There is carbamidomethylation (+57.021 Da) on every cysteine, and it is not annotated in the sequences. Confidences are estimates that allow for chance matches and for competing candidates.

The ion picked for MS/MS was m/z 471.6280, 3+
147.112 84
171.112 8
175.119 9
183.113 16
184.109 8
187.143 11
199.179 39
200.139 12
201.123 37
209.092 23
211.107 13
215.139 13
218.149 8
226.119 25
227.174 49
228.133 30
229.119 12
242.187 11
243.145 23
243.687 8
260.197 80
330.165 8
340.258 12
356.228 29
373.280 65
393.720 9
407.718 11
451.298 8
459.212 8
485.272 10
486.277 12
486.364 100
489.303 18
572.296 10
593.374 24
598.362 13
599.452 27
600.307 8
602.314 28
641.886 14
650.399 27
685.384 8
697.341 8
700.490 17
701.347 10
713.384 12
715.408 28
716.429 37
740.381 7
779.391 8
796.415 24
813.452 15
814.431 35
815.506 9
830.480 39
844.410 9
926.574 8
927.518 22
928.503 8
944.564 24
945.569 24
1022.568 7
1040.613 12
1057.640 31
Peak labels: y1 147.112; y2 260.197; y3 373.280; y3++ 187.143; y4 486.364; y4++ 243.687; y5 599.452; y6 700.490; y8 944.564; y9 1057.640; y10++ 593.374; y11++ 650.399; b2 228.133; b3 356.228; b5 598.362; b6 713.384; b7 814.431; b7++ 407.718; b8 927.518; y2-H2O 242.187; y11-NH3++ 641.886; b2-NH3 211.107; b4-H2O 451.298; b7-H2O 796.415; a2 200.139; a6 685.384; internal-II-CO 199.179; internal-TI 215.139; internal-II 227.174; internal-NK 243.145; internal-DTI 330.165; internal-IIL 340.258; internal-NKLE 485.272; y8 M+1 945.569
Putative peptide: LNKLEDTIILIK [very strong, 99%]
PTMs: none | Cleavages seen: 11 of 11 | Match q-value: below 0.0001 | Stretches of unproven order: none

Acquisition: Material from Cricetulus griseus was analysed. Sample conditions: strain: CHO-K1 (monoclonal antibody producing); material: cells; medium: SFM-II; treatment: 37 °C (no shift). Cleaved with trypsin. The peptide ions were fragmented by HCD; the mass spectrometer was Orbitrap Eclipse.